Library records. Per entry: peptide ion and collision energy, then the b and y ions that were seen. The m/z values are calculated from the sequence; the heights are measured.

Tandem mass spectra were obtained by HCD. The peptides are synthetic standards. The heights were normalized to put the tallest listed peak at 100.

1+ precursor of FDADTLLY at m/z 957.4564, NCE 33
182.0812 4 y1
263.1026 71 b2
295.1652 19 y2
334.1397 42 b3
449.1667 100 b4
550.2144 59 b5
663.2985 53 b6
776.3825 7 b7

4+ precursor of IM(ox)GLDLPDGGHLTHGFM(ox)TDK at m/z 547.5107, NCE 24
147.1128 4 y1
261.1267 14 b2
318.1482 5 b3
431.2323 2 b4
439.5399 14 y12(3+)
510.2332 100 y14(3+)
533.2553 4 y9(2+)
546.2592 39 b5
586.2701 4 y16(3+)
601.7848 4 y10(2+)
630.2955 4 y11(2+)
642.9720 14 y18(3+)
658.8062 23 y12(2+)
659.3433 12 b6
680.9766 2 b19(3+)
691.9838 14 y19(3+)
714.3127 5 y6
716.3197 34 y13(2+)
764.8461 88 y14(2+)
821.3881 7 y15(2+)
878.9016 14 y16(2+)

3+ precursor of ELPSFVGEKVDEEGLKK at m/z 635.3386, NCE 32
147.1128 17 y1
243.1339 20 b2
275.2078 9 y2
445.3133 7 y4
459.2505 3 y8(2+)
523.2980 4 y9(2+)
574.3559 5 y5
587.8193 2 y10(2+)
616.3301 23 y11(2+)
665.8643 25 y12(2+)
703.3985 8 y6
739.3985 34 y13(2+)
782.9145 49 y14(2+)
815.4039 1 b15(2+)
818.4254 14 y7
831.4409 100 y15(2+)
879.4514 1 b16(2+)
917.4938 15 y8
1045.5887 6 y9
1086.5830 1 b10
1174.6313 2 y10
1231.6528 10 y11
1330.7213 3 y12

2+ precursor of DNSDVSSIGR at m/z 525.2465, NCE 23
175.1190 6 y1
230.0771 42 b2
232.1404 17 y2
317.1092 12 b3
345.2245 8 y3
410.7116 5 y8(2+)
432.1361 20 b4
432.2565 19 y4
519.2885 100 y5
531.2045 20 b5
618.3569 31 y6
733.3839 35 y7
820.4159 64 y8

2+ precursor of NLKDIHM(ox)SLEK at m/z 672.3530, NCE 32
147.1128 43 y1
228.1343 41 b2
276.1554 33 y2
356.2292 6 b3
361.2032 6 b6(2+)
389.2395 11 y3
434.7209 7 b7(2+)
471.2562 49 b4
476.2715 33 y4
478.2369 18 b8(2+)
494.7420 6 y8(2+)
534.7789 4 b9(2+)
558.7896 100 y9(2+)
584.3402 25 b5
599.3002 18 b10(2+)
615.3315 30 y10(2+)
623.3069 38 y5
721.3992 23 b6
760.3658 56 y6
868.4346 7 b7
873.4499 36 y7
955.4666 4 b8
988.4768 94 y8
1068.5507 9 b9
1116.5718 56 y9
1197.5933 8 b10

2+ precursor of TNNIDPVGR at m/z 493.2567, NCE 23
175.1190 4 y1
216.0979 53 b2
232.1404 9 y2
330.1408 31 b3
331.2088 1 y3
385.7114 7 y7(2+)
428.2616 72 y4
442.7329 7 y8(2+)
443.2249 25 b4
543.2885 100 y5
558.2518 14 b5
656.3726 34 y6
754.3730 3 b7
770.4155 65 y7
884.4584 2 y8

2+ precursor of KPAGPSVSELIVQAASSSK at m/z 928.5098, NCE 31
147.1128 45 y1
226.1550 45 b2
234.1448 55 y2
297.1921 36 b3
321.1768 45 y3
354.2136 27 b4
408.2089 100 y4
479.2460 64 y5
483.7664 18 b10(2+)
540.3084 27 b11(2+)
550.2831 73 y6
637.3668 36 b7
653.8719 18 b13(2+)
678.3417 55 y7
689.3904 18 b14(2+)
724.3988 9 b8
777.4101 64 y8
815.9360 9 y17(2+)
853.4414 18 b9
855.4570 18 b18(2+)
864.4623 100 y18(2+)
890.4942 27 y9
966.5255 45 b10
1003.5782 27 y10
1079.6095 64 b11
1132.6208 18 y11
1219.6528 64 y12
1306.7366 18 b13
1318.7213 18 y13
1377.7737 18 b14
1405.7533 18 y14
1448.8108 18 b15
1502.8060 27 y15
1535.8428 9 b16
1559.8275 36 y16
1630.8646 36 y17
1727.9174 9 y18

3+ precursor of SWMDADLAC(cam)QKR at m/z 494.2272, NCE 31
175.1190 16 y1
274.1186 67 b2
296.1552 3 y4(2+)
303.2139 5 y2
331.6738 7 y5(2+)
388.2158 25 y6(2+)
431.2725 11 y3
445.7293 16 y7(2+)
481.2478 45 y8(2+)
538.7613 59 y9(2+)
591.3032 42 y4
604.2816 100 y10(2+)
662.3403 74 y5
775.4243 37 y6
890.4512 27 y7
961.4884 22 y8
1076.5153 19 y9

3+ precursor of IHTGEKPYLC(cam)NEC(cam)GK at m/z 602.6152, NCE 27
204.1343 2 y2
251.1503 43 b2
352.1979 5 b3
364.1649 3 y3
463.7402 2 b8(2+)
520.2822 2 b9(2+)
538.2620 1 b5
570.7443 8 y9(2+)
607.2504 3 y5
634.7917 4 y10(2+)
666.3569 2 b6
721.8403 1 b12(2+)
727.8238 13 y12(2+)
767.2811 8 y6
778.3476 100 y13(2+)
830.3663 1 b14(2+)
846.8771 4 y14(2+)
880.3652 5 y7
1043.4285 1 y8
1140.4812 12 y9

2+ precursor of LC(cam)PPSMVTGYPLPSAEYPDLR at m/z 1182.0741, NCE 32
175.1190 2 y1
274.1220 3 b2
288.2030 16 y2
500.2827 3 y4
663.3461 5 y5
686.3000 1 b6
785.3685 2 b7
792.3887 1 y6
863.4258 1 y7
996.9904 2 y18(2+)
1045.5168 100 y19(2+)
1047.5105 13 y9
1106.5009 2 b10
1160.5946 1 y10
1257.6473 35 y11
1420.7107 4 y12
1477.7322 10 y13
1578.7799 14 y14
1677.8483 5 y15
1808.8888 2 y16
1895.9208 2 y17
1992.9735 2 y18

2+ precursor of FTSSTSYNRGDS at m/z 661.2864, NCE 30
106.0499 2 y1
221.0768 2 y2
249.1234 49 b2
336.1554 2 b3
423.1874 3 b4
434.1994 4 y4
450.1963 4 y8(2+)
493.7123 2 y9(2+)
537.2283 2 y10(2+)
548.2423 18 y5
587.7522 3 y11(2+)
711.3057 29 y6
798.3376 54 y7
899.3854 43 y8
986.4174 37 y9
1073.4495 100 y10
1174.4971 15 y11

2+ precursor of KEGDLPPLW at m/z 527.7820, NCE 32
205.0972 70 y1
258.1448 4 b2
318.1812 10 y2
320.6687 31 b6(2+)
369.1951 10 b7(2+)
415.2340 10 y3
430.1932 7 b4
512.2867 29 y4
543.2773 100 b5
640.3301 34 b6
737.3828 28 b7
850.4669 76 b8

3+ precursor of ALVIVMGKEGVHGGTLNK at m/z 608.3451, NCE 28
147.1128 7 y1
185.1284 50 b2
261.1557 7 y2
284.1969 55 b3
363.6983 11 y7(2+)
397.2809 21 b4
441.7432 4 y9(2+)
496.3493 9 b5
506.2645 1 y10(2+)
532.3090 2 y5
570.3120 6 y11(2+)
589.3304 17 y6
598.8228 45 y12(2+)
617.8525 3 b12(2+)
627.3898 3 b6
664.3430 77 y13(2+)
713.8772 100 y14(2+)
726.3893 11 y7
770.4193 80 y15(2+)
781.9398 2 b16(2+)
819.9534 43 y16(2+)
825.4577 2 y8
838.9612 3 b17(2+)
882.4792 6 y9
998.5703 1 b10
1011.5218 5 y10
1097.6387 2 b11
1196.6382 4 y12
1327.6787 2 y13

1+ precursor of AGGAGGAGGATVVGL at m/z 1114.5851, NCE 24
288.1918 1 y3
371.1674 4 b6
442.2045 8 b7
488.3079 2 y5
499.2259 5 b8
556.2474 8 b9
616.3665 3 y7
627.2845 32 b10
673.3879 15 y8
728.3322 29 b11
744.4250 4 y9
801.4465 5 y10
827.4006 68 b12
858.4680 10 y11
926.4690 100 b13
929.5051 2 y12
983.4905 16 b14
986.5266 6 y13